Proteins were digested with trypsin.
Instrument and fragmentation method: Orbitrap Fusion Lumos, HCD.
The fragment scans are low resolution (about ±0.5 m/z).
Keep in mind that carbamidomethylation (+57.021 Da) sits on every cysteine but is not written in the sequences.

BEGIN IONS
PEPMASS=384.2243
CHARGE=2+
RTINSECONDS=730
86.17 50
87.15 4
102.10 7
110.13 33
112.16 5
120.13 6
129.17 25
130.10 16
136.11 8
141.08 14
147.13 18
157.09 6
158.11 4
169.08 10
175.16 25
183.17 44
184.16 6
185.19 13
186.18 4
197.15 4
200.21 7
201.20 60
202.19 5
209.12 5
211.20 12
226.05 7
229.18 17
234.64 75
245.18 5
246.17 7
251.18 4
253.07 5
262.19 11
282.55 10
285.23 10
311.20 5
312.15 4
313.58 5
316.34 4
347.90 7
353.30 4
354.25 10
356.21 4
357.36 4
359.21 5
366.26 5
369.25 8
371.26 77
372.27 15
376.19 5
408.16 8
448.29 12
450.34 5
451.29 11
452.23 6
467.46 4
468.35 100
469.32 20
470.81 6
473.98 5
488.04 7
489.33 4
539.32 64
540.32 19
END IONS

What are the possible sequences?
EVAPPVR
Chance of being right: 90%

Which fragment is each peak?
a1 (102.10); y1 (175.16); a2 (201.20); b2-H2O (211.20); b2 (229.18); y4^2+ (234.64); y3-H2O (353.30); y3-NH3 (354.25); a4 (369.25); y3 (371.26); y3 isotope (372.27); y4-NH3 (451.29); y4 (468.35); y4 isotope (469.32); y5 (539.32); y5 isotope (540.32)

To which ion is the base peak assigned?
The identity of the m/z 468.35 peak is y4: the last 4 residues (PPVR), charge 1+.

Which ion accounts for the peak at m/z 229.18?
The signal at m/z 229.18 is annotated b2: the first 2 residues (EV), charge 1+.